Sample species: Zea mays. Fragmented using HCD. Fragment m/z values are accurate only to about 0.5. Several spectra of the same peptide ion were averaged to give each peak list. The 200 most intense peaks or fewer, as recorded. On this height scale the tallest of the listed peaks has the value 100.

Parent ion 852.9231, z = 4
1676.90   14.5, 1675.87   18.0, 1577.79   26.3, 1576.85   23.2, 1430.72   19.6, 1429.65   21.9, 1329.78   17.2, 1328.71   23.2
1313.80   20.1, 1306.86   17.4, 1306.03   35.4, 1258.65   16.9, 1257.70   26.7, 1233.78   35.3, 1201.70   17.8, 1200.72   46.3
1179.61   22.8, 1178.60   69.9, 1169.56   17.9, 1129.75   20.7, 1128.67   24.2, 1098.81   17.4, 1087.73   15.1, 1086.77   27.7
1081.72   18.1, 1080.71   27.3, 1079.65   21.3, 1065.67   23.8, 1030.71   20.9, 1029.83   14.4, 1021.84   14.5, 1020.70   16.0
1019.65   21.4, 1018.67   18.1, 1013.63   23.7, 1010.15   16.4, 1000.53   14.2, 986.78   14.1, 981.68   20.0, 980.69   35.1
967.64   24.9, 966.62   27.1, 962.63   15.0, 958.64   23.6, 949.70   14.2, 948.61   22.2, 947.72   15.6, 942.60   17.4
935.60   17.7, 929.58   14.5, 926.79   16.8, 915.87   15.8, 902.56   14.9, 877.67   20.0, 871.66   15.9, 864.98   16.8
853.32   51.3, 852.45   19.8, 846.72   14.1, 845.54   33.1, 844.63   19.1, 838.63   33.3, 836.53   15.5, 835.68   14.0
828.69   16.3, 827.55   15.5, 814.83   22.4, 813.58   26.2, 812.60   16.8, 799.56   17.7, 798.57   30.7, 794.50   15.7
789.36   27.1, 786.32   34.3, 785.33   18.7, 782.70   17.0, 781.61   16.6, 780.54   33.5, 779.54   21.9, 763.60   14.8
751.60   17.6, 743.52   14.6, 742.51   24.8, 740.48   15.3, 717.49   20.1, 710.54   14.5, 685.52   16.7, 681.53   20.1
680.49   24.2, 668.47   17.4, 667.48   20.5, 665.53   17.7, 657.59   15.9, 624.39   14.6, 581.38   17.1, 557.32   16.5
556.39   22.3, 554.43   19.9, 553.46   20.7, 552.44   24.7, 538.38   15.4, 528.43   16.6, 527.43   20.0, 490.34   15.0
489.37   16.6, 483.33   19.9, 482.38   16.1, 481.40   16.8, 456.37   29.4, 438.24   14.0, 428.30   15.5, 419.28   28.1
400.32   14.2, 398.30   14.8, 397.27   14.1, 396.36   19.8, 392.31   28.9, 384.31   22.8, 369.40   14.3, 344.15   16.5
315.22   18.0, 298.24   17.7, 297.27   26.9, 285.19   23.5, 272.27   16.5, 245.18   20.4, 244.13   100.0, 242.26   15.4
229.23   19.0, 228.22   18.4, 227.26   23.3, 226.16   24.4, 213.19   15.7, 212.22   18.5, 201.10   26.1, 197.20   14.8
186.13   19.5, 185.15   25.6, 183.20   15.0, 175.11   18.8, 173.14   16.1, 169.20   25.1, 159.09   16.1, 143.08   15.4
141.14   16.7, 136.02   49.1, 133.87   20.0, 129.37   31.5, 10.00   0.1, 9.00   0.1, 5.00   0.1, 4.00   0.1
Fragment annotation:
226.16,b2-H2O
244.13,b2
419.28,y4
456.37,b4
527.43,b5
538.38,y5-H2O
556.39,y5
667.48,b7-H2O
685.52,b7
742.51,y6
743.52,y6 isotope
780.54,b8-H2O
781.61,b8-H2O isotope
786.32,y23+++
798.57,b8
799.56,b8 isotope
813.58,y7
838.63,y15++
942.60,y8
948.61,b10-H2O
949.70,b10-H2O isotope
966.62,b10
1013.63,y9
1030.71,y19++
1128.67,y10
1129.75,y10 isotope
1178.60,y23++
1257.70,y11
1258.65,y11 isotope
1306.03,y26++
1328.71,y12
1329.78,y12 isotope
1429.65,y13
1430.72,y13 isotope
1576.85,y14
1577.79,y14 isotope
1675.87,y15
1676.90,y15 isotope
Leading candidate: DQVIATGLPASPGAAVGQ[+0.9840]VVFTAEDAEAWHSQGK
Confidence: very high
PTMs: deamidation on Q18
Chemical formula: C150H230N40O51
Theoretical neutral mass: 3407.6634 Da
Intensity explained: 31%
Backbone bonds with an ion: 20 of 33